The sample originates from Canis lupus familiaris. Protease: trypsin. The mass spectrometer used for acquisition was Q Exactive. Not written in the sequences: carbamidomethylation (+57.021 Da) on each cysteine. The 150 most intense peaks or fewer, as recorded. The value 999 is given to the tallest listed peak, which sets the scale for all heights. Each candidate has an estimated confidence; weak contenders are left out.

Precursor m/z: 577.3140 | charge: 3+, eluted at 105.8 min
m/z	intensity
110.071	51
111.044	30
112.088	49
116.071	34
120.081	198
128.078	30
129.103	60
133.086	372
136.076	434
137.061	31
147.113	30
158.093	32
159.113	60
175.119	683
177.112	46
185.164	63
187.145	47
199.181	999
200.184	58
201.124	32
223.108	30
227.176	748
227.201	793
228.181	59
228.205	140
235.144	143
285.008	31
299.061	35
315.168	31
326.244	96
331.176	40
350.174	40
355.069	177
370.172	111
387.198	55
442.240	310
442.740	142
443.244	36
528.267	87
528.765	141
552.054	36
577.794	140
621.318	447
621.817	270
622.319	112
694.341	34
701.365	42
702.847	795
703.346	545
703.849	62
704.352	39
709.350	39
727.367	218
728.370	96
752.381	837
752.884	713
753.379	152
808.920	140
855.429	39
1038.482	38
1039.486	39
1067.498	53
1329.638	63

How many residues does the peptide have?
It has 16 residues.

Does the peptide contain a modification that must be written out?
The answer is no.

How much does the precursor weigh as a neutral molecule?
Result 1728.920 Da; calc: (m/z − 1.00728) × 3.

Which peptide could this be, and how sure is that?
LLVYSVGDRPSGVPDR
Confidence: high, 99%
Next best: none found

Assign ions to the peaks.
112.09 immonium R-NH3, 136.08 immonium Y, 137.06 y2-NH3++, 158.09 y1-NH3, 175.12 y1, 199.18 a2, 200.18 a2 M+1, 227.18 b2, 228.18 b2 M+1, 326.24 b3, 350.17 internal VYS, 370.17 y3-NH3, 387.20 y3, 442.24 y8++, 442.74 y8++ M+1, 443.24 y8++ M+2, 528.27 y10++, 621.32 y12++, 621.82 y12++ M+1, 622.32 y12++ M+2, 702.85 y13++, 703.35 y13++ M+1, 703.85 y13++ M+2, 704.35 y13++ M+3, 727.37 y7, 728.37 y7 M+1, 752.38 y14++, 752.88 y14++ M+1, 753.38 y14++ M+2, 808.92 y15++

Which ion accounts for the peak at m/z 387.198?
m/z 387.198, ion y3, the last 3 residues (PDR), charge 1+.

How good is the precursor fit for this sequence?
Taking 577.3126 as the calculated m/z, the error equals +2.5 ppm.

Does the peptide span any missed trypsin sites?
None present.

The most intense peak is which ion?
The peak at m/z 199.181 is assigned to a2, which represents the first 2 residues (LL), charge 1+, minus CO.